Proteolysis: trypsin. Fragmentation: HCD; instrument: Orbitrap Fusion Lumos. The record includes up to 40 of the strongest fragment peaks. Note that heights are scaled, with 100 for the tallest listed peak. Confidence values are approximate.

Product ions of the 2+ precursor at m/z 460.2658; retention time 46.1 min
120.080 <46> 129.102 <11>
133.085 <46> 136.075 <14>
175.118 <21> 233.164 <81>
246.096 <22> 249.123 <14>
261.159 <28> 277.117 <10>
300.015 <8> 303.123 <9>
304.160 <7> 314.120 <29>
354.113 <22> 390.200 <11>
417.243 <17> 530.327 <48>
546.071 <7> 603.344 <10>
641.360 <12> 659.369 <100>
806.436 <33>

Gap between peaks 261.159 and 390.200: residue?
Spacing 129.041 -> glutamate (E), residue mass 129.043.

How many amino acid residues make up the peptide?
A total of 7 residues.

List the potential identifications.
LFELIER, probability 99%

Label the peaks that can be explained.
y1 +R	175.118
y2 +E	304.160
y3 +I	417.243
y4 +L	530.327
y5 +E	659.369
y6 +F	806.436
b2 +LF	261.159
b3 +E	390.200
y5-H2O	641.360
a2	233.164
int FE-CO	249.123
int FE	277.117
F immonium	120.080